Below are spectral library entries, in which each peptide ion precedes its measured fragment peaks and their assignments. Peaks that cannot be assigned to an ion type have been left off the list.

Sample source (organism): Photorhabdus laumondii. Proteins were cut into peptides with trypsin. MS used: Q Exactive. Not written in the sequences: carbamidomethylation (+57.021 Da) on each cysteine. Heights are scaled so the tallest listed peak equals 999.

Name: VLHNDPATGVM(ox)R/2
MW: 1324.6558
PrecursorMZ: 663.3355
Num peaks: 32
110.072 825 imm. H
175.120 109 y1
185.165 134 a2
213.160 41 b2
251.150 87 int. LH
252.109 233 int. HN
332.210 52 b3-H2O
350.219 453 b3
367.136 310 int. HND
436.267 20 a4
464.262 89 b4
478.246 19 y4
480.220 48 y9-NH3^2
525.261 621 y10-CH4SO^2
548.256 49 y10-H2O^2
548.749 81 y10-NH3^2
557.259 999 y10^2
579.290 336 b5
581.799 71 y11-CH4SO^2
613.802 176 y11^2
631.338 398 precursor-CH4SO^2
654.326 48 precursor-H2O^2
654.823 83 precursor-NH3^2
683.384 464 y7-CH4SO
747.382 715 b7
798.410 109 y8-CH4SO
862.406 191 y8
912.455 259 y9-CH4SO
959.427 33 y9-NH3
976.454 349 y9
1049.517 65 y10-CH4SO
1113.512 70 y10
P(correct): 99%

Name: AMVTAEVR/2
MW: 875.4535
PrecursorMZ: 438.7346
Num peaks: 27
72.082 445 imm. V
74.061 24 imm. T
104.053 81 imm. M
155.081 23 int. TA-H2O
173.092 25 int. TA
173.129 76 int. VT-CO
175.090 999 a2
175.119 126 y1
201.124 98 int. VT
203.085 772 b2
203.121 99 int. MV-CO
231.117 31 int. MV
257.161 38 y2-NH3
274.187 283 y2
288.162 19 y5^2
328.690 31 y6-H2O^2
337.695 25 y6^2
394.210 23 y7-H2O^2
401.204 26 int. VTAE
403.232 63 y3
474.268 251 y4
557.305 11 y5-H2O
575.315 918 y5
656.374 53 y6-H2O
657.369 11 y6-H2O+i
674.383 781 y6
805.424 21 y7
P(correct): 99%

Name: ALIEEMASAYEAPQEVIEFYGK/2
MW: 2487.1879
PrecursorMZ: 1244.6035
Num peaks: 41
185.129 126 b2
204.135 197 y2
243.134 118 int. IE
259.092 76 int. EE
298.213 117 b3
355.162 134 int. PQE
367.198 294 y3
372.124 59 int. EEM-H2O
372.178 163 int. IEE
390.134 81 int. EEM
427.255 122 b4
454.230 216 int. PQEV
461.170 84 int. EEMA
503.217 50 int. IEEM
514.266 275 y4
528.306 66 a5
556.303 221 b5
567.315 198 int. PQEVI
643.310 381 y5
687.339 219 b6
696.358 345 int. PQEVIE
730.380 52 a7
756.392 328 y6
758.377 202 b7
827.398 211 b8-H2O
845.410 126 b8
855.462 138 y7
898.435 204 b9-H2O
916.444 98 b9
984.503 93 y8
1079.508 67 b10
1208.555 60 b11
1209.617 999 y10
1280.654 572 y11
1391.690 62 y12-H2O
1409.697 380 y12
1572.761 613 y13
1643.801 279 y14
1730.833 399 y15
1801.866 217 y16
1932.912 90 y17
P(correct): 99%

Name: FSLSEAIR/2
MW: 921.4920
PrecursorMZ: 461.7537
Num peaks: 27
84.045 13 imm. E-H2O
86.097 475 imm. L/I
102.055 38 imm. E
120.081 999 imm. F
158.093 13 y1-NH3
173.129 72 int. SL-CO
175.119 98 y1
201.124 48 int. SL
207.113 341 a2
217.098 63 b2-H2O
235.108 192 b2
271.177 24 y2-NH3
288.119 19 int. SEA
288.203 19 y2
330.182 32 b3-H2O
342.215 14 y3-NH3
344.704 15 y6^2
359.240 95 y3
401.205 13 int. LSEA
488.284 103 y4
557.308 16 y5-H2O
558.291 11 y5-NH3
575.315 467 y5
670.391 17 y6-H2O
688.399 382 y6
757.420 33 y7-H2O
775.431 342 y7
P(correct): 99%

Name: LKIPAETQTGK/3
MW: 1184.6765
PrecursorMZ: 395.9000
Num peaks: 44
84.045 247 imm. E-H2O
84.082 303 imm. K-NH3
86.097 745 imm. L/I
101.072 78 imm. Q
102.055 349 imm. E
129.103 999 y1-H2O
130.087 64 y1-NH3
141.103 65 int. PA-CO
147.113 129 y1
169.097 99 int. PA
169.134 110 b3-H2O^2
186.124 65 y2-H2O
204.134 219 y2
211.145 38 int. IP
212.103 41 int. TQ-H2O
230.113 116 int. TQ
242.186 287 b2
258.643 22 y5-H2O^2
259.134 21 y5-NH3^2
267.647 61 y5^2
287.172 37 y3-H2O
298.140 122 int. PAE
305.182 371 y3
331.163 21 int. TQT
337.260 66 b3-H2O
339.239 37 int. KIP
355.271 222 b3
407.209 241 y8-H2O^2
410.276 79 int. KIPA
415.231 103 y4-H2O
416.214 418 y8^2
433.240 121 y4
452.321 79 b4
463.751 43 y9-H2O^2
516.278 46 y5-H2O
523.363 110 b5
534.289 366 y5
645.319 180 y6-H2O
652.400 39 b6
663.332 199 y6
716.358 82 y7-H2O
734.369 81 y7
813.413 98 y8-H2O
831.425 153 y8
P(correct): 99%

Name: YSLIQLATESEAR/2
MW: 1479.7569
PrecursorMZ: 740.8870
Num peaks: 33
136.076 284 imm. Y
175.119 140 y1
199.181 127 int. LI-CO
201.124 68 int. SL
214.155 35 int. IQ-CO
223.108 118 a2
227.176 51 int. LI
233.092 174 b2-H2O
242.150 154 int. IQ
246.156 119 y2
251.103 221 b2
314.207 49 int. SLI
346.176 695 b3-H2O
355.235 98 int. LIQ
364.187 264 b3
375.199 33 y3
442.264 43 int. SLIQ
449.276 136 a4
462.231 145 y4
477.272 83 b4
493.750 100 y9-H2O^2
587.322 36 b5-H2O
591.274 111 y5
605.332 53 b5
692.321 368 y6
763.358 809 y7
876.443 696 y8
986.489 98 y9-H2O
987.476 205 y9-NH3
1004.502 999 y9
1117.586 329 y10
1230.671 70 y11
1317.699 43 y12
P(correct): 99%